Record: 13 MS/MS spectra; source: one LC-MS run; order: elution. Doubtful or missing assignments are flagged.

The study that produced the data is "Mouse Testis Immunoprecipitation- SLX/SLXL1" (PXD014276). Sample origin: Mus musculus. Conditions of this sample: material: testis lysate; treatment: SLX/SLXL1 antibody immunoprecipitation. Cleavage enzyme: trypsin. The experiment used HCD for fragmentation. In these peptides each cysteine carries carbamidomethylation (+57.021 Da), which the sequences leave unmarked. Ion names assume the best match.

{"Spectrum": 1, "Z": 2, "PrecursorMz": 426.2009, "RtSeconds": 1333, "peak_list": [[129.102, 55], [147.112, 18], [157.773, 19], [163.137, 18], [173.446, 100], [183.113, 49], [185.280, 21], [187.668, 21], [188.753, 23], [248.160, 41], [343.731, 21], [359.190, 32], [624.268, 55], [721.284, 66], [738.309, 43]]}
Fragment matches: 147.112 y1 +K, 248.160 y2 +T, 624.268 y5 +SCE, 738.309 y6 +N, 129.102 y1-H2O, 359.190 y3-H2O, 721.284 y6-NH3
Best hit: LNSCETK - confident, 98%

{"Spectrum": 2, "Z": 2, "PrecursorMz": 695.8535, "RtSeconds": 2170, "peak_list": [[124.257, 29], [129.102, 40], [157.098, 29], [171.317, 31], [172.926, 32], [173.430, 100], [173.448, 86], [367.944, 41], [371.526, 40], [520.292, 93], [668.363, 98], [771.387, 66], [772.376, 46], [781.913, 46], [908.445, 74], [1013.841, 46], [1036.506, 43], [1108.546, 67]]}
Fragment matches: 520.292 y4, 771.387 y6 +NH, 908.445 y7 +H, 1036.506 y8 +Q, 157.098 a2
Best hit: SPVAQHNHPTFR - fairly confident, 90%

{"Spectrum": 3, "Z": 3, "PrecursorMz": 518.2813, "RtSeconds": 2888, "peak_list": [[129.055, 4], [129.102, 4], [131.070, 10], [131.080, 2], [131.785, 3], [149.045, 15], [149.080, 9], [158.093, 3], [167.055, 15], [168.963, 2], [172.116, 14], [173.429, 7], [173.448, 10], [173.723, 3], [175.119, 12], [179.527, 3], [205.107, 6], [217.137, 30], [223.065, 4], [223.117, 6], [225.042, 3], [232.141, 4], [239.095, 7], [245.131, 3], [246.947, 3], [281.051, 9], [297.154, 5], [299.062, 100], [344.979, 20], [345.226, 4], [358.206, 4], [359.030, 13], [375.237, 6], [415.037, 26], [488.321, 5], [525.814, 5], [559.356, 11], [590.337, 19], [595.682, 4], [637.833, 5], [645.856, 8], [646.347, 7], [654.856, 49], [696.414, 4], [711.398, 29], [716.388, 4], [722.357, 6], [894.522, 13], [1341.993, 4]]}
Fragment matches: 175.119 y1 +R, 375.237 y3 +TV, 488.321 y4 +I, 559.356 y5 +A, 696.414 y6 +H, 894.522 y8 +PT, 525.814 y9++ +R, 590.337 y10++ +E, 654.856 y11++ +E, 711.398 y12++ +I, 245.131 b2 +MI, 158.093 y1-NH3, 358.206 y3-NH3, 645.856 y11-H2O++, 646.347 y11-NH3++, 217.137 a2
Best hit: MIEERPTHAITVR - confident, 99%

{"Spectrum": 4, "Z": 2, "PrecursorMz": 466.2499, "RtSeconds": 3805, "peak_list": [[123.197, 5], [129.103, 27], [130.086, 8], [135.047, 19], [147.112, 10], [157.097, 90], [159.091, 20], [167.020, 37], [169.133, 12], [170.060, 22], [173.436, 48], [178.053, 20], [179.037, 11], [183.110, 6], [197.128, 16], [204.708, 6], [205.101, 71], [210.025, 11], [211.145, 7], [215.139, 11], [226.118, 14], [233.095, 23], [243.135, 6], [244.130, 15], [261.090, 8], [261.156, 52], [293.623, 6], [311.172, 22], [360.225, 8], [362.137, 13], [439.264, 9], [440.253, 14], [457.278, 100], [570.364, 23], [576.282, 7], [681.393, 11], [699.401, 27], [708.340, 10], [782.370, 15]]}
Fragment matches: 147.112 y1 +K, 261.156 y2 +N, 360.225 y3 +V, 457.278 y4 +P, 570.364 y5 +L, 699.401 y6 +E, 233.095 b2 +TM, 362.137 b3 +E, 129.103 y1-H2O, 130.086 y1-NH3, 244.130 y2-NH3, 439.264 y4-H2O, 440.253 y4-NH3, 681.393 y6-H2O, 205.101 a2, 169.133 internal-PV-CO, 197.128 internal-PV, 211.145 internal-LP, 215.139 internal-EL-CO, 243.135 internal-EL, 261.090 internal-ME, 311.172 internal-PVN
Best hit: TMELPVNK - confident, 99%

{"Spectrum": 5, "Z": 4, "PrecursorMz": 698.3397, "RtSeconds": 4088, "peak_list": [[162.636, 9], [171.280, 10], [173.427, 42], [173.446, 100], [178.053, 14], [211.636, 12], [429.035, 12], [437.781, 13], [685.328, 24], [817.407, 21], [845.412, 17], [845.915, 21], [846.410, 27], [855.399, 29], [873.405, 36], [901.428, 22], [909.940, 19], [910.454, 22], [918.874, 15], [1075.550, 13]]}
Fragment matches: 817.407 y14++, 845.915 y15++ +G, 909.940 y16++ +Q, 685.328 b6, 873.405 b8 +ST, 901.428 y16-NH3++, 855.399 b8-H2O, 845.412 a8, 846.410 y15++ 13C
Best hit: RLNDGESTVQGNSMLEDRPTSNLEK - tentative, 60%; else none of these - tentative, 40%

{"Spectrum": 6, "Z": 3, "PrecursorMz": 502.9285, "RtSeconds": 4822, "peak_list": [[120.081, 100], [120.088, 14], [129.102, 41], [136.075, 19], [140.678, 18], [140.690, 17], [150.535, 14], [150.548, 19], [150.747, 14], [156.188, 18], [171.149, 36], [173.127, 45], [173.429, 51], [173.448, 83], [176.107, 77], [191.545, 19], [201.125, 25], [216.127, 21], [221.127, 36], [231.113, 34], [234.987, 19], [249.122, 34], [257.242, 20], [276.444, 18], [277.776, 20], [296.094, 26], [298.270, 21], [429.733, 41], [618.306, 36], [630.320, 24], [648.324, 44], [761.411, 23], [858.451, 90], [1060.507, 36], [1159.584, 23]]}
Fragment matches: 648.324 y5, 761.411 y6 +L, 858.451 y7 +P, 429.733 y7++, 1060.507 y9 +SD, 1159.584 y10 +V, 249.122 b2 +FT, 129.102 y1-H2O, 630.320 y5-H2O, 231.113 b2-H2O, 221.127 a2, 173.127 internal-TV-CO, 201.125 internal-TV, 120.081 Imm-F
Best hit: FTVVSDPLDEEKK - confident, 99%

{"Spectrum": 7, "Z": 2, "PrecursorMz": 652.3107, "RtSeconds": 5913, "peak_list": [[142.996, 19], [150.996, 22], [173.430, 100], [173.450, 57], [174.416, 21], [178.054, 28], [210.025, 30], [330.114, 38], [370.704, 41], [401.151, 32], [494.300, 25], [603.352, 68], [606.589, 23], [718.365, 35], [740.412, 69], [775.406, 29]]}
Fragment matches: 603.352 y5, 740.412 y6 +H, 370.704 y6++, 330.114 b3 +[-17.0265]-QSM, 401.151 b4 +A
Best hit: [-17.0265]-QSMAYHDLLSR - fairly confident, 90%

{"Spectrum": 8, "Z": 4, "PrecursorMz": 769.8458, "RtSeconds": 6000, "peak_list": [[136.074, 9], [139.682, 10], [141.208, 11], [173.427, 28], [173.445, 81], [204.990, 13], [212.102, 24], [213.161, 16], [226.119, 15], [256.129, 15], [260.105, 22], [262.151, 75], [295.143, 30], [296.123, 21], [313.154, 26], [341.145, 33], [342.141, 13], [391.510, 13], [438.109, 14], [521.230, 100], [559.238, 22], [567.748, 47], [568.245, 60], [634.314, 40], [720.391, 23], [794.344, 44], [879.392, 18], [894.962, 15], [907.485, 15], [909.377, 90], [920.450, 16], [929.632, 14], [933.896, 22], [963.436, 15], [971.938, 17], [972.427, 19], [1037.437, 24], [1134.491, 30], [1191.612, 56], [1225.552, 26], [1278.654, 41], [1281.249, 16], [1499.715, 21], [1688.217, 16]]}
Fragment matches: 262.151 y2 +SR, 521.230 y5 +GSD, 634.314 y6 +L, 794.344 y7 +C, 909.377 y8 +D, 1037.437 y9 +Q, 1134.491 y10 +P, 567.748 y10++, 212.102 b2 +NP, 313.154 b3 +T, 971.938 b17++, 559.238 y10-NH3++, 295.143 b3-H2O, 296.123 b3-NH3, 879.392 b15-NH3++, 963.436 b17-NH3++, 226.119 internal-PQ, 341.145 internal-PQD, 568.245 y10++ 13C
Best hit: NPTMPDCELLEHHSLPAPQDCLGSDSR - fairly confident, 90%

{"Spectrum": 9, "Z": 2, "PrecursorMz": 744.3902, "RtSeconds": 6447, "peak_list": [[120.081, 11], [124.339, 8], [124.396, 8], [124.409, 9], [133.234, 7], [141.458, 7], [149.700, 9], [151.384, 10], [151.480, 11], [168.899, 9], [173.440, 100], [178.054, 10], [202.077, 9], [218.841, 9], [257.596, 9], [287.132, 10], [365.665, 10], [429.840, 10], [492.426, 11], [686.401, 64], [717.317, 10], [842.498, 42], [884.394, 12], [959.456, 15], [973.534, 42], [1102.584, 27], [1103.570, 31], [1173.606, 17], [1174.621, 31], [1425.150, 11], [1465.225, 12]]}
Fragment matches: 686.401 y6, 842.498 y8 +GV, 973.534 y9 +M, 1102.584 y10 +E, 1173.606 y11 +A
Best hit: VSQAEMGVPVAMLR - fairly confident, 90%

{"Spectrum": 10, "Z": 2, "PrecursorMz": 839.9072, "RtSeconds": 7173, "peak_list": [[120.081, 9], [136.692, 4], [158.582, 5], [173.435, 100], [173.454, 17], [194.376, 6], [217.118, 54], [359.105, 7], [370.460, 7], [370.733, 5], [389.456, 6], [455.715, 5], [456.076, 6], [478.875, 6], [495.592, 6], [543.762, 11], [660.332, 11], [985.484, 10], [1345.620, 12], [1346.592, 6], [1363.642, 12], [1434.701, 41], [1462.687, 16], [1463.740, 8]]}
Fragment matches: 217.118 y2 +PT, 660.332 b6, 985.484 b9 +PPM, 1363.642 b13, 1462.687 b14 +V, 1345.620 b13-H2O, 1346.592 b13-NH3, 1434.701 a14, 120.081 Imm-F
Best hit: MGAPFRPPMFSGSVPT - fairly confident, 90%

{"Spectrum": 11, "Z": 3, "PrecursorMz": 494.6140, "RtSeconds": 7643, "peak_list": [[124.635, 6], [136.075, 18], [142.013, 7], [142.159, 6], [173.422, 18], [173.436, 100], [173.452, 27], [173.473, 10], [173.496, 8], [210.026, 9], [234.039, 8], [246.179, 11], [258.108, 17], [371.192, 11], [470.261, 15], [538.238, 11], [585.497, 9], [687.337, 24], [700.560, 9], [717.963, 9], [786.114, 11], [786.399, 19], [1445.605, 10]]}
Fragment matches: 246.179 y2 +VK, 687.337 y5 +DYY, 786.399 y6 +V, 470.261 b4, 371.192 internal-IQE, 136.075 Imm-Y
Best hit: VIQELLVDYYVK - fairly confident, 90%

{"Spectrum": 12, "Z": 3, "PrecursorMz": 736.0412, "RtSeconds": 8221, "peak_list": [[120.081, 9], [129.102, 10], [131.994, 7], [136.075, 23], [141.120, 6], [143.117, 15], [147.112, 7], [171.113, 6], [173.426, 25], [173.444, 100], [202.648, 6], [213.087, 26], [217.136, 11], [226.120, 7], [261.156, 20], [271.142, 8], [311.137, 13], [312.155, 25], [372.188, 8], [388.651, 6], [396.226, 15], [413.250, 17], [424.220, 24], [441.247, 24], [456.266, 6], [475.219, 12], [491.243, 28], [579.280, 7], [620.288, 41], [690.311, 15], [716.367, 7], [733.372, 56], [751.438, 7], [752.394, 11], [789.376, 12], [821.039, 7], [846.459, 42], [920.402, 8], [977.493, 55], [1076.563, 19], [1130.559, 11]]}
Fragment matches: 147.112 y1 +K, 261.156 y2 +N, 491.243 y4 +TE, 620.288 y5 +E, 733.372 y6 +L, 846.459 y7 +L, 977.493 y8 +M, 1076.563 y9 +V, 171.113 b2 +GL, 441.247 b5 +GNV, 752.394 b8 +PDV, 1130.559 b11 +YSQ, 129.102 y1-H2O, 372.188 y3-H2O, 424.220 b5-NH3, 143.117 a2, 413.250 a5, 213.087 internal-PD, 271.142 internal-GNV, 312.155 internal-VPD, 475.219 internal-PDVY, 690.311 internal-PDVYSQ, 136.075 Imm-Y
Best hit: GLGNVPDVYSQVMLLETENK - confident, 99%

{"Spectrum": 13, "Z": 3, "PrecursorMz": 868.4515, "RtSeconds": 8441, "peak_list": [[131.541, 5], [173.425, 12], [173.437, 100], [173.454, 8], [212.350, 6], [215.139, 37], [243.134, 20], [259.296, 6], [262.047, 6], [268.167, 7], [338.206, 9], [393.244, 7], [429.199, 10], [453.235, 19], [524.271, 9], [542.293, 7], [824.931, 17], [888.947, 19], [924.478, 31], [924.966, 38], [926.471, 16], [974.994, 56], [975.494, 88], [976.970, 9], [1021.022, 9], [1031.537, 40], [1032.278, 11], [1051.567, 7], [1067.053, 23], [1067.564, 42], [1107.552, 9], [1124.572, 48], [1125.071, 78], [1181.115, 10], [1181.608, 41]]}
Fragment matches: 888.947 y15++, 924.478 y16++ +A, 974.994 y17++ +T, 1031.537 y18++ +L, 1067.053 y19++ +A, 1124.572 y20++ +D, 1181.115 y21++ +I, 243.134 b2 +EL, 542.293 b5 +IDA, 338.206 b3-H2O, 453.235 b4-H2O, 524.271 b5-H2O, 1051.567 b10-H2O, 215.139 a2, 975.494 y17++ 13C, 1125.071 y20++ 13C
Best hit: ELIDALTAEILSLREENSTMQAR - fairly confident, 90%